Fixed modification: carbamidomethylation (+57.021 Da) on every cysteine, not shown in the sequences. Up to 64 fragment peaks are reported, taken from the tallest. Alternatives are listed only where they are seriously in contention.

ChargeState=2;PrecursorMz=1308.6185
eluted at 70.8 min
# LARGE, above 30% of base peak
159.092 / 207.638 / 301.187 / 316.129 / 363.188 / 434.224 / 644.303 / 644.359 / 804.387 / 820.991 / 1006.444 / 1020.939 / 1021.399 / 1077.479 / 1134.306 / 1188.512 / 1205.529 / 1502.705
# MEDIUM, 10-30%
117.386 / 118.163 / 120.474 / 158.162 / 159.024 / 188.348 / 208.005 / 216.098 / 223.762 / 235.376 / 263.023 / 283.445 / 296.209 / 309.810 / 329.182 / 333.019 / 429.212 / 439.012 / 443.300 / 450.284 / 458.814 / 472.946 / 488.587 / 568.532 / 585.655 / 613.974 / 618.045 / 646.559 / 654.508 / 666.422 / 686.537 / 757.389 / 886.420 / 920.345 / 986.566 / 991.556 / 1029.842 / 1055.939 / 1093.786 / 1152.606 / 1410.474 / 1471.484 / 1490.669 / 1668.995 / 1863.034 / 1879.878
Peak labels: 159.092 = imm W; 216.098 = b3; 301.187 = a4; 329.182 = b4; 363.188 = y3; 429.212 = internal LWE; 434.224 = y4; 644.303 = b6; 644.359 = y6; 757.389 = b7; 804.387 = y7; 886.420 = b8; 1006.444 = y9; 1077.479 = y10; 1188.512 = y11-NH3; 1205.529 = y11; 1502.705 = y14
Match: SAGLWEIENNPTVQASDCPLASEK
Probability correct: 99%
Modified residues: only the fixed ones | Monoisotopic mass: 2615.2173 Da | Share of listed intensity explained: 41% | Cleavages seen: 13 of 23 | From protein: Hepatoma-derived growth factor-like protein 1 (HDGFL1, Q5TGJ6) | Residues: 76-99 | Organism: Homo sapiens | Observed mass: 2615.222 Da

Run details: Sample from Homo sapiens. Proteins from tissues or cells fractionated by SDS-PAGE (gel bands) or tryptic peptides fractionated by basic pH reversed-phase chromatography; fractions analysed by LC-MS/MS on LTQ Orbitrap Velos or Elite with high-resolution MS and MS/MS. Recorded for this sample: clinical group: histologically normal; time: adult; material: testis; extract: basic reversed-phase peptide fractionation; method: basic reversed-phase fractionation, LTQ Orbitrap Elite; fraction: 07. The technique used to fragment the peptides was HCD.